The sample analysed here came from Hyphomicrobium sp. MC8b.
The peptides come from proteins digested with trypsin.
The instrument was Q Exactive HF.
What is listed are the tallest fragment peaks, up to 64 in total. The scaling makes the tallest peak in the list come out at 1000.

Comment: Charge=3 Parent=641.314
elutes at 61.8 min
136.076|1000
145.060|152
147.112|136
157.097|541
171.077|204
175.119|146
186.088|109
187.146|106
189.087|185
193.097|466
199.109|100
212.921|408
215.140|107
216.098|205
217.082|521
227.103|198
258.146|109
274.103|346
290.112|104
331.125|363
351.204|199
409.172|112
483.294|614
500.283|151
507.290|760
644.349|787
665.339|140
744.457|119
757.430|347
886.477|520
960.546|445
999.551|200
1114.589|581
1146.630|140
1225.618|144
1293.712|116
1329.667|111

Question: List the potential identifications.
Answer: GVTDGYSQDLEIHGVGFK (confidence 0.99)

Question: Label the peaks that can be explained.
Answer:
* 147.112 = y_1 +K
* 351.204 = y_3 +GF
* 507.290 = y_5 +GV
* 644.349 = y_6 +H
* 757.430 = y_7 +I
* 886.477 = y_8 +E
* 999.551 = y_9 +L
* 500.283 = y_9++
* 1114.589 = y_10 +D
* 1329.667 = y_12 +SQ
* 665.339 = y_12++
* 157.097 = b_2 +GV
* 258.146 = b_3 +T
* 1225.618 = y_11-NH3
* 189.087 = TD-CO internal
* 216.098 = SQ internal
* 217.082 = TD internal
* 274.103 = TDG internal
* 331.125 = SQD internal
* 136.076 = immonium Y

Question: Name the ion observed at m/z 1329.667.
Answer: That's y_12 at m/z 1329.667, in other words the last 12 residues (SQDLEIHGVGFK), charge 1+.

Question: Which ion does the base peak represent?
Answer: The peak at m/z 136.076 belongs to immonium Y, i.e. the immonium ion of tyrosine.